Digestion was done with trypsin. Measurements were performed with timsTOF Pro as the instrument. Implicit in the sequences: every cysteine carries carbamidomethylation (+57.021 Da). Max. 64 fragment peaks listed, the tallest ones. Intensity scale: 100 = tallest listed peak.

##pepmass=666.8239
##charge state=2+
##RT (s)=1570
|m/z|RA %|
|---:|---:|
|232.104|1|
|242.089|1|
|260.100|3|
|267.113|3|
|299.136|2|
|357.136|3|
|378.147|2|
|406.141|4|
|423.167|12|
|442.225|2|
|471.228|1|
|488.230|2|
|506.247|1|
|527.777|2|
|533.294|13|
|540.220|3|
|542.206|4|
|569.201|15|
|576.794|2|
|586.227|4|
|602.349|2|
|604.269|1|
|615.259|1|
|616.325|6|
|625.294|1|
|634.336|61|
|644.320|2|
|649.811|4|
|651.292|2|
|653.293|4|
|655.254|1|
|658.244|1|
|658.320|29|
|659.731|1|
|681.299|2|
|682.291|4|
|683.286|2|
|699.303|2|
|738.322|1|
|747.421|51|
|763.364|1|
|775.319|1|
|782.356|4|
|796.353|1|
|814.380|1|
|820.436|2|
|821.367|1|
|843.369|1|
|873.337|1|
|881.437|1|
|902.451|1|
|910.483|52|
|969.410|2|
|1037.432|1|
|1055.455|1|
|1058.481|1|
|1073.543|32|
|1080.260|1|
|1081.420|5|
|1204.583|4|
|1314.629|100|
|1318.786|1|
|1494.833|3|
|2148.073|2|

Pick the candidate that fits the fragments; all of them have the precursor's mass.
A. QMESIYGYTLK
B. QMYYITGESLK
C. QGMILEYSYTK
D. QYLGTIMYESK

B. Looking at matched b and y ions, we get 2 for A, 8 for B, 1 for C and 1 for D.

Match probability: 0.99
Peak labels:
533.29	y5
634.34	y6
747.42	y7
910.48	y8
1073.54	y9
1204.58	y10
423.17	b3
586.23	b4
616.33	y6-H2O
406.14	b3-NH3
569.20	b4-NH3
681.30	b5-H2O
682.29	b5-NH3
782.36	b6-H2O